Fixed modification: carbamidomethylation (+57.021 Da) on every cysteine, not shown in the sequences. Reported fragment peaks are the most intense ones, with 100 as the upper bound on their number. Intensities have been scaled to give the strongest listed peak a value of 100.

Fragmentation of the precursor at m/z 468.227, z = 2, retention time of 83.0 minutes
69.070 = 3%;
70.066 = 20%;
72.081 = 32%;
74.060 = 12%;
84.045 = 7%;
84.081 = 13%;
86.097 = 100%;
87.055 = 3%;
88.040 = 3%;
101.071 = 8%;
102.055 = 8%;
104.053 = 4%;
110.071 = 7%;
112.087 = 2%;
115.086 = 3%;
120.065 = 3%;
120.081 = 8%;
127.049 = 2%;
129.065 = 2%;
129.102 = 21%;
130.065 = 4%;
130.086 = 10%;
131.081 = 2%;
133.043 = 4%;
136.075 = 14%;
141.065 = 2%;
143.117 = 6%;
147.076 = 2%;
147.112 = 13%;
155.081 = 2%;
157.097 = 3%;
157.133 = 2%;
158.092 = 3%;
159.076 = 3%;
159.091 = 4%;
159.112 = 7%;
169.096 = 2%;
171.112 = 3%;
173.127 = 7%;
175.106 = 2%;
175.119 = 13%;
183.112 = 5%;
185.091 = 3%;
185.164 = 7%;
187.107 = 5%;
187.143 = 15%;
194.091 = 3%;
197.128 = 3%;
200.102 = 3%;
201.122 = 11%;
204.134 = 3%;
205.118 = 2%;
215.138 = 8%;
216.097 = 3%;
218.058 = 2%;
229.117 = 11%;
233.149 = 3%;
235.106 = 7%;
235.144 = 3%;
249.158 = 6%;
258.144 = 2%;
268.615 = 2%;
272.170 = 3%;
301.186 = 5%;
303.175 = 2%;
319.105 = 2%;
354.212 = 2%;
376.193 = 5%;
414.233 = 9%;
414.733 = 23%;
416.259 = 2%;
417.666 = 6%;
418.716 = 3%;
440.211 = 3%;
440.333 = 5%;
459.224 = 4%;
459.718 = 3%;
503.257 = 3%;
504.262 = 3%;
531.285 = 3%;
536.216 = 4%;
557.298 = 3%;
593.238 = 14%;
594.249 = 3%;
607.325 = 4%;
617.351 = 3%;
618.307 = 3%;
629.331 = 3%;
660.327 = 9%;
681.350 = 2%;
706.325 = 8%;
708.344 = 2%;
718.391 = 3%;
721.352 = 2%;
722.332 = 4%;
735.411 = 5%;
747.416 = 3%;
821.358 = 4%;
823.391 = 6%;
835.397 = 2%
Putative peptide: CGTIDIEK
Assignment confidence: 40%
Other candidates: none of these - 60%
Measured neutral mass: 934.439 Da
Peak annotations: {"y1": 147.112, "y4": 504.262, "y5": 617.351, "y6": 718.391, "b2": 218.058, "b3": 319.105, "y1-H2O": 129.102, "y1-NH3": 130.086, "y2-H2O": 258.144, "a1": 133.043, "precursor-H2O 2+": 459.224, "precursor-NH3 2+": 459.718, "imm T": 74.060, "imm E-H2O": 84.045, "imm K-NH3": 84.081, "imm L/I": 86.097, "imm D": 88.040, "imm E": 102.055}

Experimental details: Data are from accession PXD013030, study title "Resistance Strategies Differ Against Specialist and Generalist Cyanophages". Recorded for this sample: organism: Synechococcus; treatment: cyanophage infection. Protein digestion was performed with trypsin. Peptides were fragmented with HCD and the spectra were recorded on Q Exactive.